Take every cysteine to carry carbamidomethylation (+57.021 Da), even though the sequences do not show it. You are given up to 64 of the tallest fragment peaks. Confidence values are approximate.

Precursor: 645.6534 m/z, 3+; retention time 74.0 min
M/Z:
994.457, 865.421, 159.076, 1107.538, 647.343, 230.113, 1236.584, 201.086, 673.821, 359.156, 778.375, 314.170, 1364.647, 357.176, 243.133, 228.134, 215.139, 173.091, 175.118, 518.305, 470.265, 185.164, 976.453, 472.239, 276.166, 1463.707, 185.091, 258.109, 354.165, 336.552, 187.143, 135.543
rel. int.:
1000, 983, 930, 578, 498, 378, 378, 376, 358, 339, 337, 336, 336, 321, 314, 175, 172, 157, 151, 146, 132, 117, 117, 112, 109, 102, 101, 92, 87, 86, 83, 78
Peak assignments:
175.118: y1
276.166: y2
518.305: y3
647.343: y4
778.375: y5
865.421: y6
994.457: y7
1107.538: y8
1236.584: y9
1364.647: y10
1463.707: y11
159.076: b2
230.113: b3
359.156: b4
472.239: b5
976.453: y7-H2O
673.821: y10-H2O++
173.091: int(AE-CO)
201.086: int(AE)
215.139: int(EI-CO)
228.134: int(VQ)
243.133: int(EI)
258.109: int(QE)
314.170: int(AEI)
357.176: int(VQE)
Assignment: SAAEIVQEIESMEK(gg)TR
Estimated confidence: confident, 99%
Modifications: a diglycine remnant of ubiquitin on K14 | Bonds covered: 14 of 15 | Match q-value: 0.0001 | Species: Mus musculus | Order taken from the database: S1-A2

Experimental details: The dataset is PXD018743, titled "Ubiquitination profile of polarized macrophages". Derived from Mus musculus. The enzyme used for digestion was trypsin. MS2 spectra: HCD, acquired on Q Exactive.